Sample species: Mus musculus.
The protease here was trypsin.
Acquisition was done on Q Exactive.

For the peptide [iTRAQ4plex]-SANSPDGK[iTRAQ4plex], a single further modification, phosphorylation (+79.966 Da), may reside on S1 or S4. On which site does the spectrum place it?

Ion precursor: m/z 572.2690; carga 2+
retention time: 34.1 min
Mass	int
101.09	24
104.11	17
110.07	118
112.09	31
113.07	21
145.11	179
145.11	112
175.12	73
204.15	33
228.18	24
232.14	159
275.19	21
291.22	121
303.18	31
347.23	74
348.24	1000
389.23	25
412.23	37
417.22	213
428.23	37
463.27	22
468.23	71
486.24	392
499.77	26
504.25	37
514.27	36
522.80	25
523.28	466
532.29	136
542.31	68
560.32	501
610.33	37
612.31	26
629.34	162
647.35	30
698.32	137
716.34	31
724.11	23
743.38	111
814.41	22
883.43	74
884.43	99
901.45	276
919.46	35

What is seen for b1 at 232.14, b2 at 303.18 and b3 at 417.22 fits S4 and does not fit S1. S4 bears the modification, and the peptide is [iTRAQ4plex]-SANS[Phospho]PDGK[iTRAQ4plex].

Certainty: near certain, 99%
Peaks accounted for:
- 145.11: tag ion
- 204.15: a1
- 232.14: b1
- 275.19: a2
- 291.22: y1
- 303.18: b2
- 348.24: y2
- 389.23: a3
- 417.22: b3
- 463.27: y3
- 486.24: b4-98
- 523.28: prec-98(2+)
- 542.31: y4-18
- 560.32: y4
- 629.34: y5-98
- 698.32: b6-98
- 743.38: y6-98
- 814.41: y7-98